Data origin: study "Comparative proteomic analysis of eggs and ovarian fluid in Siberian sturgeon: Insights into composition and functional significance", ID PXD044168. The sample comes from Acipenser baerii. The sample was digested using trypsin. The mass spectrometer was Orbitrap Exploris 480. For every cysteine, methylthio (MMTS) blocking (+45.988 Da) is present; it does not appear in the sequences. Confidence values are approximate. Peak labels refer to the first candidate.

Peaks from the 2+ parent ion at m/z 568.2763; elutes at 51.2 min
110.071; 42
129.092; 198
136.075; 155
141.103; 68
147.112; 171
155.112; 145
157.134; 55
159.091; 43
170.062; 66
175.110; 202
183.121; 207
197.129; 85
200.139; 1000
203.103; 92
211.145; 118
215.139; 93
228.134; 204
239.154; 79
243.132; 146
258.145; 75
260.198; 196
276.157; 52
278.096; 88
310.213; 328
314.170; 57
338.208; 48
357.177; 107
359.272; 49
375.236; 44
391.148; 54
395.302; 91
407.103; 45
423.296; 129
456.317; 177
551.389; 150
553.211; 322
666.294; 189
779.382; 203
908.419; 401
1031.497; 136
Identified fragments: 200.14 -> a2 | 908.42 -> y7 | 553.21 -> y4 | 228.13 -> b2 | 779.38 -> y6 | 666.29 -> y5 | 147.11 -> y1 | 243.13 -> internal IE | 357.18 -> b3 | 215.14 -> internal IE-CO | 258.15 -> y2-H2O | 391.15 -> internal ICQ | 276.16 -> y2 | 407.10 -> internal CQE
Proposed sequence: NIELICQEK 99%
Error: -2.9 ppm | Explained intensity: 50% | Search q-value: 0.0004